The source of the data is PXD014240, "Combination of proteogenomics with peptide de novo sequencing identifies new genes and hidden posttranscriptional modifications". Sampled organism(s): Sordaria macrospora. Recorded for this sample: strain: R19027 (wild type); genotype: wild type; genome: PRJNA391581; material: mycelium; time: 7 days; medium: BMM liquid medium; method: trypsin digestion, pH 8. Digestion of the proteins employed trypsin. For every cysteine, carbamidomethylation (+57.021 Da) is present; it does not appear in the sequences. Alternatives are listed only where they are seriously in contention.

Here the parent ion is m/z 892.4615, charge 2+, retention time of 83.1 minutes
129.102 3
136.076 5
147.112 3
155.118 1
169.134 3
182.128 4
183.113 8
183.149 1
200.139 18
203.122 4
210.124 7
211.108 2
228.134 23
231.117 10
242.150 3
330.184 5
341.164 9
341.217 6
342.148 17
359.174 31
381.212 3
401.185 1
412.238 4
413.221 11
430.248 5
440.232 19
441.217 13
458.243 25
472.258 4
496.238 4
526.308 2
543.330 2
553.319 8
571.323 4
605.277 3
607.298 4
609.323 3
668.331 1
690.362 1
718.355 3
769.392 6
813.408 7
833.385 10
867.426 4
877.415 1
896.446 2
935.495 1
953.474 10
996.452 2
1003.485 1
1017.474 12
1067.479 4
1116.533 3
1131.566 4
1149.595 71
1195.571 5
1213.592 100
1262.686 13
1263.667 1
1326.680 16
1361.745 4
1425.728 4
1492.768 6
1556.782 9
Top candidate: QVMVIPVGM(ox)GFLDYAK
Confidence: firm
PTMs: oxidation on M9; Chemical formula: C82H130N18O22S2; Monoisotopic mass: 1782.9049 Da; Share of listed intensity explained: 82%; Bonds covered: 11 of 15; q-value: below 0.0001; Organism: Sordaria macrospora; Measured neutral mass: 1782.908 Da; Order taken from the database: Q1-V2, G8-M9, G10-F11, Y14-A15
Fragment annotation: 129.102 = y1-H2O+, 136.076 = immonium Y, 147.112 = y1+, 200.139 = a2+, 203.122 = int VM-CO, 210.124 = b2-H2O+, 211.108 = b2-NH3+, 228.134 = b2+, 231.117 = int VM, 330.184 = int VMV, 341.164 = b3-H2O+, 342.148 = b3-NH3+, 359.174 = b3+, 381.212 = y3+, 401.185 = int PVGM(ox), 430.248 = a4+, 440.232 = b4-H2O+, 441.217 = b4-NH3+, 458.243 = b4+, 496.238 = y4+, 543.330 = a5+, 553.319 = b5-H2O+, 571.323 = b5+, 605.277 = int PVGM(ox)GF, 607.298 = y11++, 609.323 = y5+, 813.408 = y7+, 896.446 = y8-CH4SO+, 953.474 = y9-CH4SO+, 1017.474 = y9+, 1116.533 = y10+, 1149.595 = y11-CH4SO+, 1195.571 = y11-H2O+, 1213.592 = y11+, 1326.680 = y12+, 1361.745 = y13-CH4SO+, 1425.728 = y13+, 1556.782 = y14+